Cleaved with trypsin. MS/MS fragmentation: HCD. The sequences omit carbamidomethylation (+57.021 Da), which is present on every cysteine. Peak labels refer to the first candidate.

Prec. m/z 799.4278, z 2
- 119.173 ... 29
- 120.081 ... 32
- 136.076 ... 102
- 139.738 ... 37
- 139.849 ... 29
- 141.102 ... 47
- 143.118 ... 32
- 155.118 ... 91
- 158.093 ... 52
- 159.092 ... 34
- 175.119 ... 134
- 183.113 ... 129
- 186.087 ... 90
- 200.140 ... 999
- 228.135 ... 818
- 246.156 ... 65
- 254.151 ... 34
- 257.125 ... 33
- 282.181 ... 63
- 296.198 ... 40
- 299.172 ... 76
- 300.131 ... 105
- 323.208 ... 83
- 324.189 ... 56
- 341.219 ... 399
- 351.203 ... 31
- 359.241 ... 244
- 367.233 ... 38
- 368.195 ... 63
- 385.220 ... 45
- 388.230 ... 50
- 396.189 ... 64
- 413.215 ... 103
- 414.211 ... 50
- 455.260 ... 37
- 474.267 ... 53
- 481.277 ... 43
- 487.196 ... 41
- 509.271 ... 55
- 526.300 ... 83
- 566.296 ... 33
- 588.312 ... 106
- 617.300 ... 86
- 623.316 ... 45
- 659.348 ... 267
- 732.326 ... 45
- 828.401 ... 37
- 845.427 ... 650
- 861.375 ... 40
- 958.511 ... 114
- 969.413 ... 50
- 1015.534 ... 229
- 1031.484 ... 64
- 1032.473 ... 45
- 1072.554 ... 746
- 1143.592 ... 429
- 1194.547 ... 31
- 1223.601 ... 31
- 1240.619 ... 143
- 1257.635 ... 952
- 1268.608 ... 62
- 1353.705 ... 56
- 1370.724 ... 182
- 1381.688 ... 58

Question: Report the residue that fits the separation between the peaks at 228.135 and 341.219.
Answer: The gap comes to 113.084. The residue that fits is leucine or isoleucine (L/I), residue mass 113.084.

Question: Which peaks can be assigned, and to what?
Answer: 175.119 = y1, 246.156 = y2, 359.241 = y3, 474.267 = y4, 588.312 = y5, 659.348 = y6, 845.427 = y7, 958.511 = y8, 1015.534 = y9, 1072.554 = y10, 1143.592 = y11, 1257.635 = y12, 1370.724 = y13, 228.135 = b2, 341.219 = b3, 455.260 = b4, 526.300 = b5, 158.093 = y1-NH3, 828.401 = y7-NH3, 414.211 = y7-H2O^2+, 1240.619 = y12-NH3, 1353.705 = y13-NH3, 323.208 = b3-H2O, 324.189 = b3-NH3, 509.271 = b5-NH3, 566.296 = b6-NH3, 623.316 = b7-NH3, 200.140 = a2, 186.087 = int. NA, 299.172 = int. INA, 300.131 = int. NAGG, 487.196 = int. WAND, 159.092 = imm(W)

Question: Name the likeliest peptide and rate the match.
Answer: NLINAGGIWANDIAR, 99%